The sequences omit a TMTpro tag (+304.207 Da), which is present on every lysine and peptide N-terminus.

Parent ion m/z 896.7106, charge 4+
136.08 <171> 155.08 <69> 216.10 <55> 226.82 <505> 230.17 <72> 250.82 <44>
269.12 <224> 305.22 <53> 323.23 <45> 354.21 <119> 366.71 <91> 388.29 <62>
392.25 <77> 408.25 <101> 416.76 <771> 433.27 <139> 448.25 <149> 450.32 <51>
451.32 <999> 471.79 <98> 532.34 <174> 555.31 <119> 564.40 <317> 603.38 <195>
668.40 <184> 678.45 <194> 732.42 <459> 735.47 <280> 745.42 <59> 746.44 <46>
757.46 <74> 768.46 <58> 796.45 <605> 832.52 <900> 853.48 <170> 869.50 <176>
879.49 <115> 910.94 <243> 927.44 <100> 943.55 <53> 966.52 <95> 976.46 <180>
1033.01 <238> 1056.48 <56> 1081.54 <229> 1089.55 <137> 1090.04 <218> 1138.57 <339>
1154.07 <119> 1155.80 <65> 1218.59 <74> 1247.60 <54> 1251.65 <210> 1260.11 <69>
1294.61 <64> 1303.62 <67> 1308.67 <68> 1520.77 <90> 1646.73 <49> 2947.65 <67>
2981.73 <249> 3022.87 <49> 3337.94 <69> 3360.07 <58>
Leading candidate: QVAEYADGIGPDYHMLIEETSQPGNIK (confident, 99%)
Modified residues: only the fixed ones
Elemental formula: C146[13C]14H249N35[15N]4O51S
Theoretical neutral mass: 3582.8161 Da
Bond coverage: 21 of 26
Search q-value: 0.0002
Peaks accounted for:
y1+	451.32
y5+	832.52
y5++	416.76
b4+	732.42
b8+	1138.57
y2+	564.40
y4+	735.47
b14++	910.94
b16++	1033.01
b7+	1081.54
internal PGN	269.12
b17++ 13C	1090.04
b9+	1251.65
b3+	603.38
y3+	678.45
b15++	976.46
b2+	532.34
imm. Y	136.08
b1+	433.27
b17++	1089.55
b18++	1154.07
y5-NH3++	408.25
b6+	966.52
b12+	1520.77
b19++	1218.59
internal GP	155.08
b20-H2O++	1260.11
b10+	1308.67
b21-H2O++	1303.62
internal SQ	216.10
cleaved tag	305.22
y6-NH3+	943.55

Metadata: Proteins were proteolysed with trypsin. The measurements were made on Orbitrap Fusion Lumos.